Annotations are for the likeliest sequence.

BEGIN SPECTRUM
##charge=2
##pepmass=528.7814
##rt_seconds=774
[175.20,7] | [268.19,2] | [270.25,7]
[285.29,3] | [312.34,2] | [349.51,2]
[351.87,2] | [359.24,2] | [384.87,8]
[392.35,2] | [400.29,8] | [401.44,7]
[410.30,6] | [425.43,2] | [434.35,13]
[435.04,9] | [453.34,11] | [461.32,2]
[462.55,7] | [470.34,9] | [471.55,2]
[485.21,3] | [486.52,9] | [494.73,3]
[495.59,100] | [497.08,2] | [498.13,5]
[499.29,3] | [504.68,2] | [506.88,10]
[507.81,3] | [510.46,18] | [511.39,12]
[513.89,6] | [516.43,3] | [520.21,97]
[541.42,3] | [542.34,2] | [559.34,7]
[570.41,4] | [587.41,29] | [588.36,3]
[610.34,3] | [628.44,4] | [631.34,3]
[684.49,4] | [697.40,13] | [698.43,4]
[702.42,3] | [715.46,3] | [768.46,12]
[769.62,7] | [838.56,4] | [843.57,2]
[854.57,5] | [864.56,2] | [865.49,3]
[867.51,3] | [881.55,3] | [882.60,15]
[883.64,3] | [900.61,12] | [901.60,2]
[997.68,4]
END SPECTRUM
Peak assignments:
mz,ion
175.20,y1
470.34,y4
541.42,y5
628.44,y6
715.46,y7
843.57,y8
900.61,y9
516.43,b5
587.41,b6
684.49,b7
882.60,b9
453.34,y4-NH3
610.34,y6-H2O
697.40,y7-H2O
570.41,b6-NH3
864.56,b9-H2O
865.49,b9-NH3
854.57,a9
520.21,parent-H2O²⁺
588.36,b6 iso1
883.64,b9 iso1
901.60,y9 iso1
Likeliest peptide: RGQSSAPPTR 99%
Modifications: none; Monoisotopic mass: 1055.5472 Da; Error: +1.0 ppm; Matched intensity: 43%; Protein: MAP6 domain-containing protein 1 (Map6d1, Q14BB9); Protein positions: 97-106; Species: Mus musculus; Stretches of unproven order: P8-T9

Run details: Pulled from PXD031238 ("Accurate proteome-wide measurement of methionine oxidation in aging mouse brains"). Source species: Mus musculus. Conditions of this sample: strain: C57BL/6; material: brain cortex. Digestion: trypsin. Instrument: Orbitrap Fusion Lumos, CID. Low-resolution MS/MS; allow 0.5 m/z on fragment masses.